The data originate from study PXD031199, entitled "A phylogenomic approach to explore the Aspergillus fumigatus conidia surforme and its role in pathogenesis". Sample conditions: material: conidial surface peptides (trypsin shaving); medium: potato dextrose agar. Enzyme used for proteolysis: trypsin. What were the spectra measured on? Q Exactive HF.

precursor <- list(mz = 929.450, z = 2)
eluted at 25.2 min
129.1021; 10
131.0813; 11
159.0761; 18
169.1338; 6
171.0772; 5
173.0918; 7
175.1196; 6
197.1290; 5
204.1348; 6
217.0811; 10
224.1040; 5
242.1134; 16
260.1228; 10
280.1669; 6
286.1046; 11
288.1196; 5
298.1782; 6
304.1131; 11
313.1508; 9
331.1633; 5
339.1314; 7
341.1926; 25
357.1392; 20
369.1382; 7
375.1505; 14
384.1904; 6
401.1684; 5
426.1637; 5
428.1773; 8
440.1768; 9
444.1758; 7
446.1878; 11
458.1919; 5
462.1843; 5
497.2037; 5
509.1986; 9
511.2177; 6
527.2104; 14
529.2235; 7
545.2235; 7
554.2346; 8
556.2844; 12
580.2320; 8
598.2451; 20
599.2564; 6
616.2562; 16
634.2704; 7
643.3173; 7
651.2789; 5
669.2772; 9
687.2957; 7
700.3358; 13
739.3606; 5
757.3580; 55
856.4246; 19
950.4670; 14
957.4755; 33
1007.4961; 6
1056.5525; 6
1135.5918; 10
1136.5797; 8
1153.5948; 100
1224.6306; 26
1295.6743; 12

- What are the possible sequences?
  SATDSTAAPVTVGGSSQHGK (99%)

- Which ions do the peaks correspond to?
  {"y1-18": 129.1021, "a2": 131.0813, "b2": 159.0761, "int. PV-28": 169.1338, "int. AT": 173.0918, "int. PV": 197.1290, "y2": 204.1348, "int. TD": 217.0811, "b3-18": 242.1134, "b3": 260.1228, "int. PVT-18": 280.1669, "int. TDS-18": 286.1046, "int. ATD": 288.1196, "int. PVT": 298.1782, "int. TDS": 304.1131, "int. STAA": 331.1633, "y3": 341.1926, "b4-18": 357.1392, "b4": 375.1505, "b5-18": 444.1758, "b5": 462.1843, "b6-18": 545.2235, "y5": 556.2844, "b7-18": 616.2562, "b7": 634.2704, "y6": 643.3173, "b8-18": 687.2957, "y7": 700.3358, "y8": 757.3580, "y9": 856.4246, "y10": 957.4755, "y11": 1056.5525, "y12-18": 1135.5918, "y12-17": 1136.5797, "y12": 1153.5948, "y13": 1224.6306, "y14": 1295.6743}

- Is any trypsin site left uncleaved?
  No missed sites.

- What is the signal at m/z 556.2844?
  m/z 556.2844 is assigned as y5, that is, the last 5 residues (SQHGK), charge 1+.